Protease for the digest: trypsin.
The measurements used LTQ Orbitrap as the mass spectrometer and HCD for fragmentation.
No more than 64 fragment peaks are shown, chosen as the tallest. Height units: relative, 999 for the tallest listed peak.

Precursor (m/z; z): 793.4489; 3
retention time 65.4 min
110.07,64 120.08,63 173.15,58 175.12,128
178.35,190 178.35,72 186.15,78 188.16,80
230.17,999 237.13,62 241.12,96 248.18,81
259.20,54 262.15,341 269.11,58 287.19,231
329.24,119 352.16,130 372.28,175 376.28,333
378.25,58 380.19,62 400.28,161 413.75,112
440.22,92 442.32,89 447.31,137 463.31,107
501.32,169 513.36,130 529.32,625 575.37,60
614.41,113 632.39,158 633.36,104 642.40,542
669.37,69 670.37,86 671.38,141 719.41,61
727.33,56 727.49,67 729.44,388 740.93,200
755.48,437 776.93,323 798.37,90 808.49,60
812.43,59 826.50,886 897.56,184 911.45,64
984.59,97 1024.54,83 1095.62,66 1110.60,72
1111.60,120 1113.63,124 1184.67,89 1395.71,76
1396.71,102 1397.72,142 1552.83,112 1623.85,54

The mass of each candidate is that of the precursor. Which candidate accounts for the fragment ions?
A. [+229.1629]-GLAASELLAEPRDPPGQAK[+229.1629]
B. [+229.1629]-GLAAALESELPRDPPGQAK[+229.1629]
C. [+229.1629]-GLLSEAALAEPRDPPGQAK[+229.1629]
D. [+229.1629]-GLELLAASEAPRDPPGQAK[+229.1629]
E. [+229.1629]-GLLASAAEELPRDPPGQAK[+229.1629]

Which one? D, [+229.1629]-GLELLAASEAPRDPPGQAK[+229.1629]. How many b and y ions match? 14 for A, 13 for B, 15 for C, 21 for D and 14 for E.

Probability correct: 99%
Peak identities: 230.17 [cleaved tag], 826.50 [y6], 529.32 [b3], 642.40 [b4], 755.48 [b5], 729.44 [y5], 376.28 [y1], 776.93 [b13 2+], 287.19 [b1], 897.56 [b7], 372.28 [a2], 501.32 [a3], 400.28 [b2], 632.39 [y4], 447.31 [y2], 1113.63 [b9], 614.41 [a4], 413.75 [y6 2+], 633.36 [y10 2+], 984.59 [b8], 440.22 [int(APRD)], 1184.67 [b10], 727.49 [a5], 1095.62 [b9-H2O], 380.19 [int(PPGQ)], 719.41 [b12 2+], 575.37 [y3], 812.43 [y14 2+], 1623.85 [y14], 259.20 [a1]